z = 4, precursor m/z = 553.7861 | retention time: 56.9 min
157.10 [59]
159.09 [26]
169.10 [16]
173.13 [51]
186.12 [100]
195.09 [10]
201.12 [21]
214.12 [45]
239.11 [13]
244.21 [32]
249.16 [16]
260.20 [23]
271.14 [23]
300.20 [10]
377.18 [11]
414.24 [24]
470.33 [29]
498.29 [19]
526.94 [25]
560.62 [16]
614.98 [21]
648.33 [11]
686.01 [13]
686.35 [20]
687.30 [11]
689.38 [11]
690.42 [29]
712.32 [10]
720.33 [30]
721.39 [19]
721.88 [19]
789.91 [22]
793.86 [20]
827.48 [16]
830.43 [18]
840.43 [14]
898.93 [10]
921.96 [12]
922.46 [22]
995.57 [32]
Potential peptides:
* GVNVYTHGEM(+15.99)LPAHGYPLLK (near certain, 99%)
Molecular formula: C101H154N26O28S; Explained intensity: 71%; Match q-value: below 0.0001; Protein match: Hydroxylamine reductase, putative (EHI_004600, A0A8U0WP49); Position in protein: 255-274; Protein's organism: Entamoeba histolytica; Precursor neutral mass: 2211.115 Da; Order not fixed by the main ion series: G1-V2, G8-L11, P12-A13, G15-Y16, P17-L18, L19-K20
Identified fragments: int VN-28 = 186.12 | b2 = 157.10 | int VN = 214.12 | y9 = 995.57 | y6 = 690.42 | y4 = 470.33 | y14(3+) = 526.94 | y7(2+) = 414.24 | y2 = 260.20 | b3 = 271.14 | y16(2+) iso1 = 922.46 | y14(2+) = 789.91 | y16(3+) = 614.98 | y18(3+) iso1 = 686.35 | y13(2+) iso1 = 721.88 | y13(2+) = 721.39 | y9(2+) = 498.29 | y7 = 827.48 | y15(3+) = 560.62 | int PA = 169.10 | y15(2+) = 840.43 | y18(3+) = 686.01 | int TH = 239.11 | y16(2+) = 921.96 | int NVY = 377.18 | y13-64(2+) = 689.38 | int HG = 195.09

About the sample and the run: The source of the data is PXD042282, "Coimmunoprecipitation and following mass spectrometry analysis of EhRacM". This sample is of Entamoeba histolytica HM-1:IMSS origin. Sample details: strain: HM-1:IMSS; material: trophozoites; genotype: empty vector (pEhEx-HA mock); treatment: DSP crosslinking; medium: BIS medium; extract: anti-HA co-immunoprecipitation eluate. Peptides were generated by digestion with trypsin. Measured on Orbitrap Fusion Lumos.